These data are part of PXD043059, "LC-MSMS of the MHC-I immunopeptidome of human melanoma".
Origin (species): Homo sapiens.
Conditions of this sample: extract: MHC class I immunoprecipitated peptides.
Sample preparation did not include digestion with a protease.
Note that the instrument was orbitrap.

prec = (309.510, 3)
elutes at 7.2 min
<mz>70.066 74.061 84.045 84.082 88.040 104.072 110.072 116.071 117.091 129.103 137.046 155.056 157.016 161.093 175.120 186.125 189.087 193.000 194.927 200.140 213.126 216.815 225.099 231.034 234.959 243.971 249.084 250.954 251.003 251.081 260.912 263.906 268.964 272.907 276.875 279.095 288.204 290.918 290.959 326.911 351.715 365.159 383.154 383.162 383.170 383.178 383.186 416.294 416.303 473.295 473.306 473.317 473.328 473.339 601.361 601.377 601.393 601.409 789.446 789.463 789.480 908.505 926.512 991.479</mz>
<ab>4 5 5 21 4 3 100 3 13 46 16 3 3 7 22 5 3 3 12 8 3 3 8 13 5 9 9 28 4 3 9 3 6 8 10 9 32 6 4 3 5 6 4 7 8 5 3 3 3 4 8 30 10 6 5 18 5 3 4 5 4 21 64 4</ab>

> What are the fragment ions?
175.120,y1 +R
288.204,y2 +L
416.294,y3 +K
473.317,y4 +G
601.377,y6 +GA
351.715,y7 2+ +T
789.463,y8 +S
225.099,b2 +HS
383.170,b4 +TG
200.140,y3-NH3 2+
365.159,b4-H2O
74.061,imm T
84.082,imm K-NH3
110.072,imm H

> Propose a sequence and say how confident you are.
HSTGAGKLR (99%)

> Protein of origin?
Kinesin-like protein KIF20A (KIF20A, O95235), residues 764 to 772.

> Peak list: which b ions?
b2 and b4.

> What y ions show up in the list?
y1, y2, y3, y4, y6, y7 and y8.